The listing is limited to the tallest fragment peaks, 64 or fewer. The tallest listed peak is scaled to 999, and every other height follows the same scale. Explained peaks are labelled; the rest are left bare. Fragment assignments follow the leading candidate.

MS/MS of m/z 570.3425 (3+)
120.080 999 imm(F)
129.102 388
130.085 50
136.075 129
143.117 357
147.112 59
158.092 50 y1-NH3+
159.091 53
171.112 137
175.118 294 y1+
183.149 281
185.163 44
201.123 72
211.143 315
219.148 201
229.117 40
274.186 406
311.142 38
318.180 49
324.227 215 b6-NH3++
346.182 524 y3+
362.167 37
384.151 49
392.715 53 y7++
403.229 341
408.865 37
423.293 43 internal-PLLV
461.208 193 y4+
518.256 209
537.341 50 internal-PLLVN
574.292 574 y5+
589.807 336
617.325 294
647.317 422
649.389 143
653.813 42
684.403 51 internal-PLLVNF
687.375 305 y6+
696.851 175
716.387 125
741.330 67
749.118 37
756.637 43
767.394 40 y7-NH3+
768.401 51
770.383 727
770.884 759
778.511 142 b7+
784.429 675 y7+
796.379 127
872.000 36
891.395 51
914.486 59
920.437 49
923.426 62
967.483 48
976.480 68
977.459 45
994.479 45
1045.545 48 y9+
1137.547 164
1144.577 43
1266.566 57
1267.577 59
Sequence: IKPLLVNFPILDGNR
Confidence in the match: 99%
Next best: none found
Theoretical neutral mass: 1708.0036 Da
Mass error: +1.2 ppm
Bonds covered: 8 of 14
Protein match: FusA (MEDL_41049, A0A8S3T2H5)
Position in protein: 129-143
Species: Mytilus edulis

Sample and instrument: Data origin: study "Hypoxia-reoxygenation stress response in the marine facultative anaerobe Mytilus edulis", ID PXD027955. The origin of the sample is Mytilus edulis. The sample: material: digestive gland mitochondria; extract: phosphoprotein enrichment; treatment: normoxic control. The proteins underwent trypsin digestion. Mass spectrometer used: Q Exactive.